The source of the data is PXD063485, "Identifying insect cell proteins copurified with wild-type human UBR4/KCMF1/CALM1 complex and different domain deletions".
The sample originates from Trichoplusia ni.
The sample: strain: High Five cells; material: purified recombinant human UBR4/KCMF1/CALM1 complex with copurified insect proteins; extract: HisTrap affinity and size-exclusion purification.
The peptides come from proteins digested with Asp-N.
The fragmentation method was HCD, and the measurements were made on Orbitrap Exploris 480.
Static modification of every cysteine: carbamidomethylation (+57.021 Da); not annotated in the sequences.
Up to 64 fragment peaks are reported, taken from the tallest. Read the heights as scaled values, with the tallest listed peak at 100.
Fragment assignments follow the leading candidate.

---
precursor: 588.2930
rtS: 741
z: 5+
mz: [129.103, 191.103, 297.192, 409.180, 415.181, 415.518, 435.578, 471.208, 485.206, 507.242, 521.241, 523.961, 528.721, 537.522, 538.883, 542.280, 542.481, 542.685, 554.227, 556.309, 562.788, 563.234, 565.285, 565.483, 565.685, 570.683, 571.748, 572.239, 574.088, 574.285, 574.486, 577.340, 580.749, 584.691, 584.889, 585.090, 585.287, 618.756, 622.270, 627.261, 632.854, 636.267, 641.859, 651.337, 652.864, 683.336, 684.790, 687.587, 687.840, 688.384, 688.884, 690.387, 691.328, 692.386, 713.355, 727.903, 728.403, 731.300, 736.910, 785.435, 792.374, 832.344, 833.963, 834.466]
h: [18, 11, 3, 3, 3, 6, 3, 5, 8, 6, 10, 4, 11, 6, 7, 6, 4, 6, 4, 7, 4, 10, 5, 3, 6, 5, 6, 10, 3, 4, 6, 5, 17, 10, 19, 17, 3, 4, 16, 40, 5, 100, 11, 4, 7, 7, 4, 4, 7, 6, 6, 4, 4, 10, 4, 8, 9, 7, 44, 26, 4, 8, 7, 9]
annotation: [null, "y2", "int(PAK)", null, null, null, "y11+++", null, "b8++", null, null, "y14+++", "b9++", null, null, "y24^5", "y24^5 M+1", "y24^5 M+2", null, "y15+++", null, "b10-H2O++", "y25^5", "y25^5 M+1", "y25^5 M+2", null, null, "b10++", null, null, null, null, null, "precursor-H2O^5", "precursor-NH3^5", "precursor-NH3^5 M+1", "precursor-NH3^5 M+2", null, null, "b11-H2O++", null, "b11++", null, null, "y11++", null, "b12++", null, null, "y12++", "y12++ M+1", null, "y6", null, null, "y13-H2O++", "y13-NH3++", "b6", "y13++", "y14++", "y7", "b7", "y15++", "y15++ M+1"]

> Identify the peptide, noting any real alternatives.
DDSRQETHSSQPPPAKKQKTENKETA, 99%